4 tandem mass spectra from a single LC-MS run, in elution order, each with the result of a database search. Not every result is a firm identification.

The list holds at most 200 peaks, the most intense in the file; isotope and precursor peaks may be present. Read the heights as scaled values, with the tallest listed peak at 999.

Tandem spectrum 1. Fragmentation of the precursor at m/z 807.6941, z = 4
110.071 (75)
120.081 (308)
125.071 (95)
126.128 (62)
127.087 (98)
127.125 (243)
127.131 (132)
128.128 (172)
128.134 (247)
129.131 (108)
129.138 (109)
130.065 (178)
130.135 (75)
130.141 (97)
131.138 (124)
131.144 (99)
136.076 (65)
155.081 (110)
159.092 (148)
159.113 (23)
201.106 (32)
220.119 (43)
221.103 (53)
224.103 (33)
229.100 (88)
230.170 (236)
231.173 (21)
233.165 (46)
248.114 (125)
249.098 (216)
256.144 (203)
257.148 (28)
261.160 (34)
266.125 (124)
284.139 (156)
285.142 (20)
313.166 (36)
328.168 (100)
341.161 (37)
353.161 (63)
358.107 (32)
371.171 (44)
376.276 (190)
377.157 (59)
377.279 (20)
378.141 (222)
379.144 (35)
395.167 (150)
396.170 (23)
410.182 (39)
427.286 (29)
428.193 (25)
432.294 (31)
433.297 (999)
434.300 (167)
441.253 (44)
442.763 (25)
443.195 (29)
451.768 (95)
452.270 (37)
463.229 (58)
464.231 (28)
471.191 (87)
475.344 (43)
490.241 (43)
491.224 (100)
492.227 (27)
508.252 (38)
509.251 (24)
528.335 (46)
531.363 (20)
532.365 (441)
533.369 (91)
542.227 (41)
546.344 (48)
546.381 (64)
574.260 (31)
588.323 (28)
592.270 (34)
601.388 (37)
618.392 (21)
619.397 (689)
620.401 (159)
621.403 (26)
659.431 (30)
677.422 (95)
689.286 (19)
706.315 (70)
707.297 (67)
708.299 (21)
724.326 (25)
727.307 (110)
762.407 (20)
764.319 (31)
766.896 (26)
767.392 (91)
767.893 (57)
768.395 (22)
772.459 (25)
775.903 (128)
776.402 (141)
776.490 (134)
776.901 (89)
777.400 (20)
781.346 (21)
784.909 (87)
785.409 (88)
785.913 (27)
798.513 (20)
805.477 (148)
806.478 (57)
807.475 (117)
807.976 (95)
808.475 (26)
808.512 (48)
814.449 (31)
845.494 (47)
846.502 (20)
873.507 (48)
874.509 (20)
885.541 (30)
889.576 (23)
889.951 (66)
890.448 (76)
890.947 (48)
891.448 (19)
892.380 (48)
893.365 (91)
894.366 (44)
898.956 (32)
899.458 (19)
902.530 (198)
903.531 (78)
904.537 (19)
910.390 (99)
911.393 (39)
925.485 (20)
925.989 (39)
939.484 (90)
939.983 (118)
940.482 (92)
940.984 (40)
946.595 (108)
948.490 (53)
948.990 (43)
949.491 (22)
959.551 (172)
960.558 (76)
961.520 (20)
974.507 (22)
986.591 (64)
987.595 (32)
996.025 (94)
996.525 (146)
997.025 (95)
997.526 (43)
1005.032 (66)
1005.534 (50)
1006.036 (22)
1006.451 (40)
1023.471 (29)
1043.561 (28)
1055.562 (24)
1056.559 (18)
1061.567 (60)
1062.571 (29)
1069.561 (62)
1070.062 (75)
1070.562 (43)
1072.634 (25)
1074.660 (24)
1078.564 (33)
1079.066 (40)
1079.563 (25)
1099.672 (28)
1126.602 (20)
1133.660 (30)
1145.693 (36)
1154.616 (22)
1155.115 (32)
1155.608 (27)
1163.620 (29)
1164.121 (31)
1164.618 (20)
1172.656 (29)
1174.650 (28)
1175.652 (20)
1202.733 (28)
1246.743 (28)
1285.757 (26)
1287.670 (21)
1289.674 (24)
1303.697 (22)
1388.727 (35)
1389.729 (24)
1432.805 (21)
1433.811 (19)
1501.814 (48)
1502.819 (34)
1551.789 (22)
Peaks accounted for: y1 376.28, y2 433.30, y3 532.37, y4 619.40, y5 805.48, y6 902.53, y6++ 451.77, y7 959.55, y8 1072.63, b2 266.13, b3 395.17, b4 508.25, b6 724.33, b7 781.35, b8 910.39, b9 1023.47, b12++ 784.91, b14++ 898.96, b15++ 948.49, b16++ 1005.03, b17++ 1078.56, b19++ 1163.62, y4-H2O 601.39, y6-H2O++ 442.76, b2-H2O 248.11, b2-NH3 249.10, b3-H2O 377.16, b3-NH3 378.14, b4-H2O 490.24, b4-NH3 491.22, b5-NH3 592.27, b6-H2O 706.32, b6-NH3 707.30, b7-NH3 764.32, b8-H2O 892.38, b8-NH3 893.37, b9-NH3 1006.45, b12-NH3 1551.79, b12-H2O++ 775.90, b12-NH3++ 776.40, b14-H2O++ 889.95, b15-H2O++ 939.48, b15-NH3++ 939.98, b16-H2O++ 996.03, b16-NH3++ 996.53, b17-H2O++ 1069.56, b18-NH3++ 1126.60, b19-H2O++ 1154.62, GP-CO internal 127.09, GP internal 155.08, PM-CO internal 201.11, PM internal 229.10, LF-CO internal 233.17, PW-CO internal 256.14, LF internal 261.16, PW internal 284.14, PMV internal 328.17, GPW internal 341.16, PWS-H2O internal 353.16, PWS internal 371.17, GPWS internal 428.19, PMVL internal 441.25, TSK[TMT6plex]-H2O internal 528.34, TSK[TMT6plex] internal 546.34, PMVLF internal 588.32, ITSK[TMT6plex] internal 659.43, imm(H) 110.07, imm(F) 120.08, imm(W) 159.09, cleaved tag 230.17, tag reporter 126.13, tag reporter 127.13, tag reporter 127.13, tag reporter 128.13, tag reporter 128.13, tag reporter 129.13, tag reporter 129.14, tag reporter 130.14, tag reporter 130.14, tag reporter 131.14, tag reporter 131.14, cleaved tag isotope 231.17, PW-CO internal isotope 257.15, PW internal isotope 285.14, y1 isotope 377.28, b3-NH3 isotope 379.14, b3 isotope 396.17, y2 isotope 434.30, y6++ isotope 452.27, b4-NH3 isotope 492.23, b4 isotope 509.25, y3 isotope 533.37, y4 isotope 620.40, y4 2nd isotope 621.40, b6-NH3 isotope 708.30, b12-NH3++ isotope 776.90, b12-NH3++ 2nd isotope 777.40, b12++ isotope 785.41, b12++ 2nd isotope 785.91, y5 isotope 806.48, b14-H2O++ isotope 890.45, b14-H2O++ 2nd isotope 890.95, b14-H2O++ 3rd isotope 891.45, b8-NH3 isotope 894.37, b14++ isotope 899.46, y6 isotope 903.53, y6 2nd isotope 904.54, b8 isotope 911.39, b15-NH3++ isotope 940.48, b15-NH3++ 2nd isotope 940.98, b15++ isotope 948.99, b15++ 2nd isotope 949.49, y7 isotope 960.56, b16-NH3++ isotope 997.03, b16-NH3++ 2nd isotope 997.53, b16++ isotope 1005.53, b16++ 2nd isotope 1006.04, b17-H2O++ isotope 1070.06, b17-H2O++ 2nd isotope 1070.56, b17++ isotope 1079.07, b17++ 2nd isotope 1079.56, b19-H2O++ isotope 1155.12, b19-H2O++ 2nd isotope 1155.61, b19++ isotope 1164.12, b19++ 2nd isotope 1164.62
Likeliest peptide: QHEITDGEITSK[TMT6plex]PMVLFLGPWSVGK[TMT6plex]
ID confidence: almost certain

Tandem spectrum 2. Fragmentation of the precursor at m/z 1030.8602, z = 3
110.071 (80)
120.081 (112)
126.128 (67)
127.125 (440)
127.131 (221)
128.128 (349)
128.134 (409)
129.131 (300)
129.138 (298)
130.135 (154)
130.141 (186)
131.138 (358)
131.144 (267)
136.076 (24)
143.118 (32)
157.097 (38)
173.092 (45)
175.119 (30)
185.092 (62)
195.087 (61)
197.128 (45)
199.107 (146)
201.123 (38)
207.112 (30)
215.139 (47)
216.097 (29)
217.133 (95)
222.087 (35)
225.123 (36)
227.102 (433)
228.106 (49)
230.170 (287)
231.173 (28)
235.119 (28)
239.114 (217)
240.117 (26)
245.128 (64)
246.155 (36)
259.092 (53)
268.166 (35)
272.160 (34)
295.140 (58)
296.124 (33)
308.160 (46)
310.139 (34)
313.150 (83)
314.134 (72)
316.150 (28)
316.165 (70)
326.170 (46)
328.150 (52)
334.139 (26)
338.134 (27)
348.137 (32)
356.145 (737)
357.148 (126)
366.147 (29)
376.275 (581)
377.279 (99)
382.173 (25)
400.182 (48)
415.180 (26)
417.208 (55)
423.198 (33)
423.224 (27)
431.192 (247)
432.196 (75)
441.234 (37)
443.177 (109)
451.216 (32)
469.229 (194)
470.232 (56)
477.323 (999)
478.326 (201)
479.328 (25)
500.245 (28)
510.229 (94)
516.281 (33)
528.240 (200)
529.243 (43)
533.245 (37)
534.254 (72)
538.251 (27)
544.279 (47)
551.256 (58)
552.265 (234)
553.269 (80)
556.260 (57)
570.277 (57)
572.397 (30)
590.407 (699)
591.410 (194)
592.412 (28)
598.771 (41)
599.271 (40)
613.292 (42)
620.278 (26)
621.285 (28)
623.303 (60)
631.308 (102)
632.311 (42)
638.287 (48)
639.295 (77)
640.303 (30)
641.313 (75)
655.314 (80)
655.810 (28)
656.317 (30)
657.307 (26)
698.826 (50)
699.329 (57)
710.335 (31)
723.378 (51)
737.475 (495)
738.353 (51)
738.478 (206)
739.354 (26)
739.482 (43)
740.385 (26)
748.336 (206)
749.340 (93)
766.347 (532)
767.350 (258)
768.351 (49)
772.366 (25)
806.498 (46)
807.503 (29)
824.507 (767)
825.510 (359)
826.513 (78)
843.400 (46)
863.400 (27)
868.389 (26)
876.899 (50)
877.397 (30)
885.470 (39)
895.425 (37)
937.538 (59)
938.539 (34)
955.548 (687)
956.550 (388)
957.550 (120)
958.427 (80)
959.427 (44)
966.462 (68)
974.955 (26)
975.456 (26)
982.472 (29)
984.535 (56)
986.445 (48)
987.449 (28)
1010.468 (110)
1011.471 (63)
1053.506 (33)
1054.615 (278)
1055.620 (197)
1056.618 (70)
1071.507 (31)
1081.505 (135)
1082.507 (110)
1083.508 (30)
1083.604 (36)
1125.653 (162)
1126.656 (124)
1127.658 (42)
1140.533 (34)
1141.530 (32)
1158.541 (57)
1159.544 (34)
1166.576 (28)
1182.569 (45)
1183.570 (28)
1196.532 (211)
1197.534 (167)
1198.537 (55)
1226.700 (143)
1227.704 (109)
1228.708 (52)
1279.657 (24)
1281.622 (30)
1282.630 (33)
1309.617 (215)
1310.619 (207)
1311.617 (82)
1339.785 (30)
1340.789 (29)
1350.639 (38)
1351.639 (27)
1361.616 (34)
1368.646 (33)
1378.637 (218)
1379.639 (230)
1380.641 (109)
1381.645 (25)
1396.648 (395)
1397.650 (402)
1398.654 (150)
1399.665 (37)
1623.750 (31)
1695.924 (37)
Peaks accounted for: y1 376.28, y2 477.32, y3 590.41, y4 737.48, y5 824.51, y6 955.55, y7 1054.62, y8 1125.65, y9 1226.70, y10 1339.79, b2 239.11, b4 423.20, b5 551.26, b6 638.29, b7 766.35, b8 863.40, b9 1010.47, b10 1081.51, b11 1196.53, b11++ 598.77, b12 1309.62, b12++ 655.31, b13 1396.65, b13++ 698.83, y3-H2O 572.40, y5-H2O 806.50, y6-H2O 937.54, b5-H2O 533.25, b6-H2O 620.28, b7-H2O 748.34, b13-H2O 1378.64, b14-H2O++ 738.35, b18-NH3++ 974.96, a9 982.47, a10 1053.51, a12 1281.62, a13 1368.65, PS-CO internal 157.10, TA internal 173.09, PS internal 185.09, LT-H2O internal 197.13, PE-CO internal 199.11, LS internal 201.12, LT internal 215.14, SQ internal 216.10, PF-CO internal 217.13, PE internal 227.10, HP internal 235.12, PF internal 245.13, EE internal 259.09, TAV internal 272.16, PSQ-H2O internal 295.14, SPE-H2O internal 296.12, PSQ internal 313.15, SPE internal 314.13, DLS internal 316.15, PFA internal 316.17, FAD internal 334.14, PEE-H2O internal 338.13, MSF-H2O internal 348.14, PEE internal 356.15, MSF internal 366.15, PSQS internal 400.18, PFAD internal 431.19, SPEE internal 443.18, PEEL internal 469.23, PSQSQ internal 528.24, PFADL internal 544.28, PEELT internal 570.28, PFADLS internal 631.31, PEELTA internal 641.31, imm(H) 110.07, imm(F) 120.08, cleaved tag 230.17, tag reporter 126.13, tag reporter 127.13, tag reporter 127.13, tag reporter 128.13, tag reporter 128.13, tag reporter 129.13, tag reporter 129.14, tag reporter 130.14, tag reporter 130.14, tag reporter 131.14, tag reporter 131.14, PE internal isotope 228.11, cleaved tag isotope 231.17, b2 isotope 240.12, PEE internal isotope 357.15, y1 isotope 377.28, PFAD internal isotope 432.20, PEEL internal isotope 470.23, y2 isotope 478.33, y2 2nd isotope 479.33, PSQSQ internal isotope 529.24, y3 isotope 591.41, y3 2nd isotope 592.41, b11++ isotope 599.27, PFADLS internal isotope 632.31, b12++ isotope 655.81, b12++ 2nd isotope 656.32, b13++ isotope 699.33, y4 isotope 738.48, y4 2nd isotope 739.48, b7-H2O isotope 749.34, b7 isotope 767.35, b7 2nd isotope 768.35, y5-H2O isotope 807.50, y5 isotope 825.51, y5 2nd isotope 826.51, y6-H2O isotope 938.54, y6 isotope 956.55, y6 2nd isotope 957.55, b18-NH3++ isotope 975.46, b9 isotope 1011.47, y7 isotope 1055.62, y7 2nd isotope 1056.62, b10 isotope 1082.51, b10 2nd isotope 1083.51, y8 isotope 1126.66, y8 2nd isotope 1127.66, b11 isotope 1197.53, b11 2nd isotope 1198.54, y9 isotope 1227.70, y9 2nd isotope 1228.71, a12 isotope 1282.63, b12 isotope 1310.62, b12 2nd isotope 1311.62, y10 isotope 1340.79, b13-H2O isotope 1379.64, b13-H2O 2nd isotope 1380.64, b13-H2O 3rd isotope 1381.65, b13 isotope 1397.65, b13 2nd isotope 1398.65, b13 3rd isotope 1399.67
Likeliest peptide: THPSQSQPFADLSPEELTAVMSFLTK[TMT6plex]
ID confidence: almost certain

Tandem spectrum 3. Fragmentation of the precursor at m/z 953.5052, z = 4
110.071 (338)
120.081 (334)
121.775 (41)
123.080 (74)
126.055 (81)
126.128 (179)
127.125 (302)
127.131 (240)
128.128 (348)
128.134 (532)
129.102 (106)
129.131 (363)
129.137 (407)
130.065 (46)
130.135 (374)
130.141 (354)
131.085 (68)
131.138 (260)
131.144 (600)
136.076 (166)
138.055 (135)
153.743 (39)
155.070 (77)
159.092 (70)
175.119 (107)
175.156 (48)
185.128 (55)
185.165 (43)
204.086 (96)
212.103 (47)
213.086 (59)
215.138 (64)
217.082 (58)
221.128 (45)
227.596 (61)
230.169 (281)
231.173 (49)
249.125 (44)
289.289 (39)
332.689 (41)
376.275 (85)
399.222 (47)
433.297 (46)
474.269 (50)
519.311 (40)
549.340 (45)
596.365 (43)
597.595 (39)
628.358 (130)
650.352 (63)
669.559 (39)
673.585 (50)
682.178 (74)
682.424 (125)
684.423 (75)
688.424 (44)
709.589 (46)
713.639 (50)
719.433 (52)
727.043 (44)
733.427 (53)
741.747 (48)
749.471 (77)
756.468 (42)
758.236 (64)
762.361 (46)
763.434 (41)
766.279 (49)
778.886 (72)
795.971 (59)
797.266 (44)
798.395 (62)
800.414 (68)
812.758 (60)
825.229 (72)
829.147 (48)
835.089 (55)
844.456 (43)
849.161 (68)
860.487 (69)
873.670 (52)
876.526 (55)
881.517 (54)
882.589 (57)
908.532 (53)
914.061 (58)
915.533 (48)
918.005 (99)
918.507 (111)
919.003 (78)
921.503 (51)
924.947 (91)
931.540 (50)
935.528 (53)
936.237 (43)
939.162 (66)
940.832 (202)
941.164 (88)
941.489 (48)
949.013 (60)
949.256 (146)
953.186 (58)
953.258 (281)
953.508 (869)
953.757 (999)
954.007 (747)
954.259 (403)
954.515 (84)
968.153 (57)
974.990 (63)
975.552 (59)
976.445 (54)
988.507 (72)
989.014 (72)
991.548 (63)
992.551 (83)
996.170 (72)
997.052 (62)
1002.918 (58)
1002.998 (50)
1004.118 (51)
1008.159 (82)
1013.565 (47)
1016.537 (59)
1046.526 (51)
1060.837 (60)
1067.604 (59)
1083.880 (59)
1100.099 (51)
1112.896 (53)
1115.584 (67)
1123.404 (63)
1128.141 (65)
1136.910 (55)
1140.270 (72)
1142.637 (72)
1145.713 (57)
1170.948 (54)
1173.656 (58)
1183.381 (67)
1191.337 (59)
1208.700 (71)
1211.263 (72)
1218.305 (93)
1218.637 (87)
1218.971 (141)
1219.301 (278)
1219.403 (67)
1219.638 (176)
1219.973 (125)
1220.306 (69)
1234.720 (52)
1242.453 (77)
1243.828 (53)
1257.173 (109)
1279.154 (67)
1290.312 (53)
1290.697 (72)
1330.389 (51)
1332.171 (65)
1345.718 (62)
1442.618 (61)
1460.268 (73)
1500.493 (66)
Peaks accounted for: y1 175.12, y6 682.42, y12++ 628.36, y20++ 1046.53, y24+++ 940.83, y30+++ 1170.95, b3 519.31, b4 650.35, b5 763.43, b6 876.53, b7 991.55, b10++ 795.97, b11++ 860.49, b12++ 918.01, y8-NH3 908.53, precursor-H2O++++ 949.01, precursor-NH3++++ 949.26, precursor++++ 953.51, imm(F) 120.08, cleaved tag 230.17, tag reporter 126.13, tag reporter 127.13, tag reporter 127.13, tag reporter 128.13, tag reporter 128.13, tag reporter 129.13, tag reporter 129.14, tag reporter 130.14, tag reporter 130.14, tag reporter 131.14, tag reporter 131.14, cleaved tag isotope 231.17, b12++ isotope 918.51, b12++ 2nd isotope 919.00, y24+++ isotope 941.16, precursor++++ isotope 953.76, precursor++++ 2nd isotope 954.01, precursor++++ 3rd isotope 954.26
Likeliest peptide: [TMT6plex]-AFAMIIDK[TMT6plex]LEEDISSSMTN[Deamidated]STAASRPPVTLR
ID confidence: more likely than not

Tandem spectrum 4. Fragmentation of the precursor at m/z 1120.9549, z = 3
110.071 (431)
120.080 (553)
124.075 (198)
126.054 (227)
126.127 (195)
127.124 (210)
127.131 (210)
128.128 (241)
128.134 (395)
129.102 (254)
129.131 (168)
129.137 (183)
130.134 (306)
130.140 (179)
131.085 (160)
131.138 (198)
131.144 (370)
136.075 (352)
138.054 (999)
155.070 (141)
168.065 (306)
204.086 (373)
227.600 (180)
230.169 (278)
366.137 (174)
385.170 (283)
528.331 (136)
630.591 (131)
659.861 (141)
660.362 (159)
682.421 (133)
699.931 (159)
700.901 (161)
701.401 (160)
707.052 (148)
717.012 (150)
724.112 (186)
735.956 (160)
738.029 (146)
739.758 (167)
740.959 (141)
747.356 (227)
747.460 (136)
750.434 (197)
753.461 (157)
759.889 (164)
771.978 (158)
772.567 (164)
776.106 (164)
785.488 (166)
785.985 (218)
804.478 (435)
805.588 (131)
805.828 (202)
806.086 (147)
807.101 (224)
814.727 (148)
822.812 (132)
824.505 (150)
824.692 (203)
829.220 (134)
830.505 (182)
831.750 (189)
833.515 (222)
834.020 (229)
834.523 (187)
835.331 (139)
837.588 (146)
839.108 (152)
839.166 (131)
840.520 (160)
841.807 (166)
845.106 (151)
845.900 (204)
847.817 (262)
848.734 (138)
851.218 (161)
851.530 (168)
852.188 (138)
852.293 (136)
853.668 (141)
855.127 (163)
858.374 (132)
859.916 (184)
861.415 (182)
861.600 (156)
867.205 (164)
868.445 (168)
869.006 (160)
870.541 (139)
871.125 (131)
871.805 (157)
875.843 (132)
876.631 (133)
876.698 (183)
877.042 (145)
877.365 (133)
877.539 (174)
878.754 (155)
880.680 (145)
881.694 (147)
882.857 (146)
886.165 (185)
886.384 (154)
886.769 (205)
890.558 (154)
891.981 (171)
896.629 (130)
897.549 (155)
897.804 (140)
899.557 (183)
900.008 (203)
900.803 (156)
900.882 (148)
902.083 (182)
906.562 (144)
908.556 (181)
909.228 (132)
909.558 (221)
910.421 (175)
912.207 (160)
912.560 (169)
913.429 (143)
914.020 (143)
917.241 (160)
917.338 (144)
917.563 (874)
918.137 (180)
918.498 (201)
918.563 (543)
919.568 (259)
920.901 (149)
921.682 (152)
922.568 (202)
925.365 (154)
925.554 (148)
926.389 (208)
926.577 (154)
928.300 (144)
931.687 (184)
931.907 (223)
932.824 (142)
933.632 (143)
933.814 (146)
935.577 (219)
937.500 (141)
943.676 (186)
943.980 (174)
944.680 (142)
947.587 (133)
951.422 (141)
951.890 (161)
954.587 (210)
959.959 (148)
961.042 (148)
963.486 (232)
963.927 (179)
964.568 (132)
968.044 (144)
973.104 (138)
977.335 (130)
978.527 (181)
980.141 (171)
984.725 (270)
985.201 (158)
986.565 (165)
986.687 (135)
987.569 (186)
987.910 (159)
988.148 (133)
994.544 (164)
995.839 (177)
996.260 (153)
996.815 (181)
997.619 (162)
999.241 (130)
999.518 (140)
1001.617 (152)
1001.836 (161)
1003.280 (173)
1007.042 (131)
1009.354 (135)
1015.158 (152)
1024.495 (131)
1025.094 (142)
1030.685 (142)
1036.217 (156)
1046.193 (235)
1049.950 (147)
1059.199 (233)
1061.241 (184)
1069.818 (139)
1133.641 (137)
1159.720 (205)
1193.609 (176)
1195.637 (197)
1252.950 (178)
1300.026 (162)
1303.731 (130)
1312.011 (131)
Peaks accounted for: y6 747.36, y7 910.42, y10 1193.61, b3 528.33, b5 804.48, b6 917.56, b6-H2O 899.56, imm(F) 120.08, imm(Y) 136.08, cleaved tag 230.17, tag reporter 126.13, tag reporter 127.12, tag reporter 127.13, tag reporter 128.13, tag reporter 128.13, tag reporter 129.13, tag reporter 129.14, tag reporter 130.13, tag reporter 130.14, tag reporter 131.14, tag reporter 131.14, b6 isotope 918.56, b6 2nd isotope 919.57
Likeliest peptide: [TMT6plex]-ANLYLLPTGEVVYFVASVAVLYSVEEQR selected as M+2
ID confidence: about even

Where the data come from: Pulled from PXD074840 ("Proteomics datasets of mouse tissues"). The biological material was derived from Mus musculus. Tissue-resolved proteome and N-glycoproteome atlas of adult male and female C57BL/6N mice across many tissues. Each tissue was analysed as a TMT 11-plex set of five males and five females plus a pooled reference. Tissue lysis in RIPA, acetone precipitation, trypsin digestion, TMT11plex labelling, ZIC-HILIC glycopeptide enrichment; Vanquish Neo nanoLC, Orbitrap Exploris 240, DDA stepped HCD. Conditions of this sample: strain: C57BL/6N; sex: male and female mixed in TMT set. Peptides were produced with trypsin as the protease. How were the spectra acquired? On Orbitrap Exploris 240, using HCD.